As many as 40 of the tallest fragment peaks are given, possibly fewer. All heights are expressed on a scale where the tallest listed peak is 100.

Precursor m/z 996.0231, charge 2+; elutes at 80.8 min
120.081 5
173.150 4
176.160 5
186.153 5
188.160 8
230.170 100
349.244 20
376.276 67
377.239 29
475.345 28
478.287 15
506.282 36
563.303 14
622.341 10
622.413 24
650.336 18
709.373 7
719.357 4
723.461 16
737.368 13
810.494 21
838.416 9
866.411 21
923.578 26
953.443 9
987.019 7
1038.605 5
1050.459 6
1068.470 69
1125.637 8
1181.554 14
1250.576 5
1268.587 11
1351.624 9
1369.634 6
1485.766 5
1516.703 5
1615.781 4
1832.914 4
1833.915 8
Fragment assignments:
- 120.081: immonium F
- 230.170: cleaved tag
- 349.244: a_1
- 376.276: y_1
- 377.239: b_1
- 475.345: y_2
- 478.287: a_2
- 506.282: b_2
- 563.303: b_3
- 622.341: a_4
- 622.413: y_3
- 650.336: b_4
- 709.373: a_5
- 719.357: b_5-H2O
- 723.461: y_4
- 737.368: b_5
- 810.494: y_5
- 838.416: a_6
- 866.411: b_6
- 923.578: y_6
- 953.443: b_7
- 987.019: precursor-H2O++
- 1038.605: y_7
- 1050.459: b_8-H2O
- 1068.470: b_8
- 1125.637: y_8
- 1181.554: b_9
- 1250.576: b_10-H2O
- 1268.587: b_10
- 1351.624: b_11-H2O
- 1369.634: b_11
- 1485.766: y_12
- 1516.703: b_12
- 1615.781: b_13
Peptide: [+229.1629]-FEGSSESDLSTFVK[+229.1629] (99%)
Modified residues: a TMT 6/10/11-plex tag on the N-terminus and a TMT 6/10/11-plex tag on K14
Calculated mass: 1990.0301 Da
Mass error: +0.8 ppm
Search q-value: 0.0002

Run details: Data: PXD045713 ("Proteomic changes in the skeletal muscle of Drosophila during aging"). The sample is from Drosophila melanogaster. Recorded for this sample: run type: fraction series; strain: w1118; material: thorax (skeletal muscle), male; mixed conditions: age 1 week and 8 weeks; fraction: 15. Cleavage enzyme: trypsin. Mass spectrometer: Orbitrap Fusion. Fragmentation method: HCD.